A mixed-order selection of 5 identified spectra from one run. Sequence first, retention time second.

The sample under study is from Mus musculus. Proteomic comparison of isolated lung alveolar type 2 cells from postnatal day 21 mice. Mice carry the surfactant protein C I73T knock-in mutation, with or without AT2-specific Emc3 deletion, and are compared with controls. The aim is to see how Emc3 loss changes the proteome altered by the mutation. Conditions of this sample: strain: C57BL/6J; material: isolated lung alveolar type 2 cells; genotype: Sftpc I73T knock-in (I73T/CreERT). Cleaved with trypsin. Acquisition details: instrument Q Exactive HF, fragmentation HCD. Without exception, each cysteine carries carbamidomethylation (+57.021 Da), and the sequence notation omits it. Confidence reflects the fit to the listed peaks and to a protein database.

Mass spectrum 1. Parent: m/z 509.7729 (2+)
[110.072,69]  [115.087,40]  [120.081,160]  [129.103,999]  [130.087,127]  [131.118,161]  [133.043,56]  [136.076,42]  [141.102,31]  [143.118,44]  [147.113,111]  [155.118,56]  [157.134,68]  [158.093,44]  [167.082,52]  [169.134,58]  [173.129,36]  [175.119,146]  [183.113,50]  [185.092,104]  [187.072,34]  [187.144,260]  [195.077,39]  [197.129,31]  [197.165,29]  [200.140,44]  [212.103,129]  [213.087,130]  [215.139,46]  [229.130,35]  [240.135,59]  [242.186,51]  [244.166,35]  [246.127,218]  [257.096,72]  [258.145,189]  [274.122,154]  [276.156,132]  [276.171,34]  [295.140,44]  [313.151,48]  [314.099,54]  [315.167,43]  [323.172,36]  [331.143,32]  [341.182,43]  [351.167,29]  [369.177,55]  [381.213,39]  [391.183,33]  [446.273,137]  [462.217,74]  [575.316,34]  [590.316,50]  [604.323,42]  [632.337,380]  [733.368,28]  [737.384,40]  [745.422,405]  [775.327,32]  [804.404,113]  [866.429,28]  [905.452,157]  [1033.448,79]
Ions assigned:
175.119 → y1 +R
446.273 → y4 +SIA
575.316 → y5 +E
632.337 → y6 +G
745.422 → y7 +L
905.452 → y8 +C
274.122 → b2 +IC
158.093 → y1-NH3
229.130 → y2-NH3
246.127 → a2
331.143 → internal CLG
133.043 → immonium C(cam)
Putative peptide: ICLGESIAR
Confidence in the match: 99%
RT (min): 54.8

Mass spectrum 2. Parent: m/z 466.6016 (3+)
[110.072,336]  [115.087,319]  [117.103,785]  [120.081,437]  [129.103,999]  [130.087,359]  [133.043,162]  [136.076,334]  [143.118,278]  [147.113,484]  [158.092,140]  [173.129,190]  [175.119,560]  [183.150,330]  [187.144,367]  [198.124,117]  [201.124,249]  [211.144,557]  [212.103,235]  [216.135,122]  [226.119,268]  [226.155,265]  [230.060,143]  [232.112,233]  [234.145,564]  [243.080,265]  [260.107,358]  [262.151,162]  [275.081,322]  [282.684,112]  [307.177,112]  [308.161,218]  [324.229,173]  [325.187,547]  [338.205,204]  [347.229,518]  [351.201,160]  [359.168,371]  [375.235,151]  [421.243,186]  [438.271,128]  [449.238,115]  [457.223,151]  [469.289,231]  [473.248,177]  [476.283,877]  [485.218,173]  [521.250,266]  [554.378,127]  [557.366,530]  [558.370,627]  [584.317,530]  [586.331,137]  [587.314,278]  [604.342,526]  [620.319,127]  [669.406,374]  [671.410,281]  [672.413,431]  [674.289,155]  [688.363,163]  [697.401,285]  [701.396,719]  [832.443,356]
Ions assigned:
175.119 → y1 +R
262.151 → y2 +S
375.235 → y3 +L
476.283 → y4 +T
604.342 → y5 +Q
701.396 → y6 +P
351.201 → y6++
359.168 → b3 +DSR
584.317 → b5 +PK
697.401 → b6 +L
158.092 → y1-NH3
586.331 → y5-H2O
587.314 → y5-NH3
669.406 → a6
469.289 → internal SRPK
Putative peptide: DSRPKLPQTLSR
Confidence in the match: 99%
RT (min): 34.1

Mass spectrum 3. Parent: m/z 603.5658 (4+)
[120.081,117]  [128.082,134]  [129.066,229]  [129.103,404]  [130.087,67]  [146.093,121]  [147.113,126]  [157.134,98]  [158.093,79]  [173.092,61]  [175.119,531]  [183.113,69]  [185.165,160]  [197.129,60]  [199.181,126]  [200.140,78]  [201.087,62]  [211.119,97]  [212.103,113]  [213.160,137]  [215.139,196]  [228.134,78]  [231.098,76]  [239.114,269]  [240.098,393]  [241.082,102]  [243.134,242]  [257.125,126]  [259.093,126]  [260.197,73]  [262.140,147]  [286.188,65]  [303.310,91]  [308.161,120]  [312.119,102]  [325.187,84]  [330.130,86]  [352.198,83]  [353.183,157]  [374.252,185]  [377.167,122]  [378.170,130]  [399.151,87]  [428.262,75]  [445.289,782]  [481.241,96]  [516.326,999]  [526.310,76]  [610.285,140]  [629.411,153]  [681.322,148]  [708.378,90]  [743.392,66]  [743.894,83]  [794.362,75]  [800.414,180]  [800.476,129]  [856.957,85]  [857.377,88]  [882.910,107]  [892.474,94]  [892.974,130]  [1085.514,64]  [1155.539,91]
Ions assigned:
175.119 → y1 +R
374.252 → y3 +AK
445.289 → y4 +A
516.326 → y5 +A
629.411 → y6 +L
800.476 → y8 +GN
743.392 → y14++
800.414 → y15++ +N
856.957 → y16++ +L
892.474 → y17++ +A
257.125 → b2 +QQ
158.093 → y1-NH3
286.188 → y2-NH3
428.262 → y4-NH3
239.114 → b2-H2O
240.098 → b2-NH3
352.198 → b3-H2O
353.183 → b3-NH3
481.241 → b4-H2O
610.285 → b5-H2O
681.322 → b6-H2O
882.910 → b16-H2O++
173.092 → internal EA-CO
200.140 → internal AK
201.087 → internal EA
215.139 → internal LE-CO
228.134 → internal LN
231.098 → internal EE-CO
241.082 → internal EE-H2O
243.134 → internal LE
259.093 → internal EE
312.119 → internal EEA-H2O
330.130 → internal EEA
743.894 → y14++ iso1
892.974 → y17++ iso1
Putative peptide: QQLEEALNAAREEEGNLAAAKR
Confidence in the match: 99%
RT (min): 93.8

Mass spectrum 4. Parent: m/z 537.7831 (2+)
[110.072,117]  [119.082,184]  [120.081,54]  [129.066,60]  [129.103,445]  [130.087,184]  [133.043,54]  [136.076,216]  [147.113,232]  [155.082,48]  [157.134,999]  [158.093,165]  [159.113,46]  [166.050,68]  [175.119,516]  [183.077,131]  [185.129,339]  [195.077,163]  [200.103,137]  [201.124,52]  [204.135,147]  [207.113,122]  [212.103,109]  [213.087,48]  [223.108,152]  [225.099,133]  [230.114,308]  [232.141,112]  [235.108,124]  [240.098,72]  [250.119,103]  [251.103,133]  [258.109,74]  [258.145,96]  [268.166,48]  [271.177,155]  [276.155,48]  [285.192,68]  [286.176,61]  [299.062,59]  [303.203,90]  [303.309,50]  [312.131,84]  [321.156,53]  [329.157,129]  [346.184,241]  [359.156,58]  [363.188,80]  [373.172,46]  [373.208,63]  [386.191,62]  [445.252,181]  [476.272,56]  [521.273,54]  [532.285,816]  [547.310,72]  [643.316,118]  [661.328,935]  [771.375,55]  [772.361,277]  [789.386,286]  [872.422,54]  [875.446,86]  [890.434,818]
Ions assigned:
175.119 → y1 +R
232.141 → y2 +G
346.184 → y3 +N
445.252 → y4 +V
532.285 → y5 +S
661.328 → y6 +E
789.386 → y7 +Q
890.434 → y8 +T
185.129 → b2 +AI
286.176 → b3 +T
158.093 → y1-NH3
329.157 → y3-NH3
643.316 → y6-H2O
771.375 → y7-H2O
772.361 → y7-NH3
386.191 → y7-H2O++
872.422 → y8-H2O
268.166 → b3-H2O
157.134 → a2
212.103 → internal TQ-H2O
230.114 → internal TQ
240.098 → internal QE-H2O
258.109 → internal QE
359.156 → internal TQE
Putative peptide: AITQESVNGR
Confidence in the match: 99%
RT (min): 14.9

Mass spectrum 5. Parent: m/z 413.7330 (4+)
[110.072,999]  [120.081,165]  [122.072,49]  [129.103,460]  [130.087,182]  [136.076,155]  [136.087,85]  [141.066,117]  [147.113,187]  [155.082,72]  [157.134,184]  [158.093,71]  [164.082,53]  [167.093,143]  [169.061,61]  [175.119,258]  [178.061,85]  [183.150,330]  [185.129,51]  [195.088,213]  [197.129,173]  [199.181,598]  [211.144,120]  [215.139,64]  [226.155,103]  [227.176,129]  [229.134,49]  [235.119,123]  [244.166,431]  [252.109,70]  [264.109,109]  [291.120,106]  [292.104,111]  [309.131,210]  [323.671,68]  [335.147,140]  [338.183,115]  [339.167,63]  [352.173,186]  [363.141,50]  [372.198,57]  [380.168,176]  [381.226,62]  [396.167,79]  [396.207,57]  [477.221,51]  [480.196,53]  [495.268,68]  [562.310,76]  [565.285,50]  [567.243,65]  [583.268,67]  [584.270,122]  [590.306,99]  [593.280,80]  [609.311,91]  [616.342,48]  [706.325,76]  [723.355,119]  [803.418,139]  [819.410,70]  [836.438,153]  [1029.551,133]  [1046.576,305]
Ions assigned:
147.113 → y1 +K
244.166 → y2 +P
381.226 → y3 +H
495.268 → y4 +N
609.311 → y5 +N
723.355 → y6 +N
836.438 → y7 +L
1046.576 → y9 +PI
227.176 → b2 +LL
129.103 → y1-H2O
130.087 → y1-NH3
226.155 → y2-H2O
706.325 → y6-NH3
819.410 → y7-NH3
1029.551 → y9-NH3
199.181 → a2
309.131 → internal NGH
380.168 → internal ANGH
480.196 → internal NNNH
110.072 → immonium H
Putative peptide: LLANGHPILNNNHPK
Confidence in the match: 99%
RT (min): 30.0